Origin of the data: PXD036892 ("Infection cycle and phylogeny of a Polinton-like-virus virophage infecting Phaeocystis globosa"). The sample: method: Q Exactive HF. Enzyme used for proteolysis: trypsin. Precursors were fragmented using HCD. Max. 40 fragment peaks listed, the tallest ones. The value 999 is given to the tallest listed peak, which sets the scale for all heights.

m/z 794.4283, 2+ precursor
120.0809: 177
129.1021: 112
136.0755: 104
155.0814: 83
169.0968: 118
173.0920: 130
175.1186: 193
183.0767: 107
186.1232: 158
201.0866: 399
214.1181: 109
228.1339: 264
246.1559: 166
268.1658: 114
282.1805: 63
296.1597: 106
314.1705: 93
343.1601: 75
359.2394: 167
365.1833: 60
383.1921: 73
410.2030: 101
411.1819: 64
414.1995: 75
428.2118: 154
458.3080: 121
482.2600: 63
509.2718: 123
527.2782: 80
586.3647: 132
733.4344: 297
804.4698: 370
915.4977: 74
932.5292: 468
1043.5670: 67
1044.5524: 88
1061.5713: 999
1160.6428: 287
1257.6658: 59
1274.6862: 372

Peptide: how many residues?
Its length is 14 residues.

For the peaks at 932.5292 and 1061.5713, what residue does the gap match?
The gap amounts to 129.0421; the matching residue is glutamate (E) at residue mass 129.0426.

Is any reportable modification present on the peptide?
No.

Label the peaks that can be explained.
175.1186 -> y1 +R | 246.1559 -> y2 +A | 359.2394 -> y3 +I | 458.3080 -> y4 +V | 586.3647 -> y5 +Q | 733.4344 -> y6 +F | 804.4698 -> y7 +A | 932.5292 -> y8 +Q | 1061.5713 -> y9 +E | 1160.6428 -> y10 +V | 1274.6862 -> y11 +N | 201.0866 -> b2 +EA | 314.1705 -> b3 +I | 428.2118 -> b4 +N | 527.2782 -> b5 +V | 915.4977 -> y8-NH3 | 1043.5670 -> y9-H2O | 1044.5524 -> y9-NH3 | 1257.6658 -> y11-NH3 | 183.0767 -> b2-H2O | 296.1597 -> b3-H2O | 410.2030 -> b4-H2O | 411.1819 -> b4-NH3 | 509.2718 -> b5-H2O | 173.0920 -> a2 | 186.1232 -> int. NV-CO | 214.1181 -> int. NV | 228.1339 -> int. IN | 343.1601 -> int. NVE | 120.0809 -> F immonium

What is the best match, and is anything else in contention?
EAINVEQAFQVIAR, 99%

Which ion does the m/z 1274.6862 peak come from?
The ion y11 accounts for m/z 1274.6862: the last 11 residues (NVEQAFQVIAR), charge 1+.

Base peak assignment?
That's y9 at m/z 1061.5713, in other words the last 9 residues (EQAFQVIAR), charge 1+.

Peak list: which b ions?
b2, b3, b4 and b5.